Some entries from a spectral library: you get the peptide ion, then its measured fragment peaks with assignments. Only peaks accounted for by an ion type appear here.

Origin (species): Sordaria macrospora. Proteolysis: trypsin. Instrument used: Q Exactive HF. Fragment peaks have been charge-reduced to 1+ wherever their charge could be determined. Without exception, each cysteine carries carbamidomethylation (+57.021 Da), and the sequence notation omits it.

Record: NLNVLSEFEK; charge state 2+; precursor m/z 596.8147
84.05	6	immonium E-H2O
84.08	13	immonium K-NH3
86.10	100	immonium L/I
87.06	14	a1+
102.06	3	immonium E
120.08	18	immonium F
129.10	12	y1-H2O+
130.09	8	y1-NH3+
147.11	14	y1+
173.13	1	int(LS-CO)
183.11	23	int(LS-H2O)
186.12	10	int(NV-CO)
200.14	86	a2+
201.12	3	int(LS)
210.12	1	b2-H2O+
211.11	6	b2-NH3+
214.12	8	int(NV)
228.13	37	b2+
258.15	3	y2-H2O+
259.11	2	int(EF-H2O)
276.16	3	y2+
277.12	3	int(EF)
325.15	3	b3-NH3+
327.20	2	int(LNV)
342.18	11	b3+
364.15	1	int(SEF)
423.23	8	y3+
493.19	2	int(SEFE)
552.27	2	y4+
639.30	11	y5+
752.39	19	y6+
851.45	10	y7+
965.49	20	y8+
Reliability: 99%

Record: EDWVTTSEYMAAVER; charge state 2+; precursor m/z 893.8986
136.08	7	immonium Y
159.09	100	immonium W
175.12	15	y1+
201.12	2	int(VT)
227.07	5	b2-H2O+
229.12	1	int(VE)
245.08	9	b2+
258.16	11	int(WV-CO)
286.16	1	int(WV)
302.11	2	int(DW)
304.16	6	y2+
403.23	3	y3+
413.15	14	b3-H2O+
431.16	19	b3+
474.27	5	y4+
530.23	2	b4+
545.30	5	y5+
613.25	2	b5-H2O+
676.35	3	y6+
839.41	12	y7+
968.44	6	y8+
1055.48	11	y9+
1156.53	15	y10+
1257.58	25	y11+
1356.64	11	y12+
Reliability: 99%

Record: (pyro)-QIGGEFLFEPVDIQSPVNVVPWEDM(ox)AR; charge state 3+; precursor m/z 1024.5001
214.12	2	int(VN)
215.10	2	int(VD)
216.10	2	int(QS)
225.12	7	b2+
229.12	1	int(DI)
233.17	5	int(FL-CO)
242.15	1	int(IQ)
244.09	56	int(GGE)
249.12	2	int(EF-CO)
261.16	6	int(FL)
277.12	12	int(EF)
282.14	9	b3+
284.14	2	int(PW)
311.17	13	a4+
312.16	30	int(PVD)
329.19	6	y3-CH4SO+
334.14	8	int(GEF)
339.17	24	b4+
357.18	2	int(DIQ)
391.16	17	int(GGEF)
393.20	6	y3+
410.24	11	int(PVNV)
425.24	8	int(PVDI)
440.21	7	a5+
450.20	2	b5-H2O+
468.21	100	b5+
553.30	7	int(PVDIQ)
587.28	10	a6+
597.27	5	b6-H2O+
615.28	78	b6+
637.26	2	y5+
640.33	6	int(PVDIQS)
728.36	23	b7+
856.40	37	y7-CH4SO+
920.39	83	y7+
955.46	15	y8-CH4SO+
1019.46	26	y8+
1118.54	2	y9+
1428.70	9	b13+
1451.73	2	y13-CH4SO+
Reliability: 99%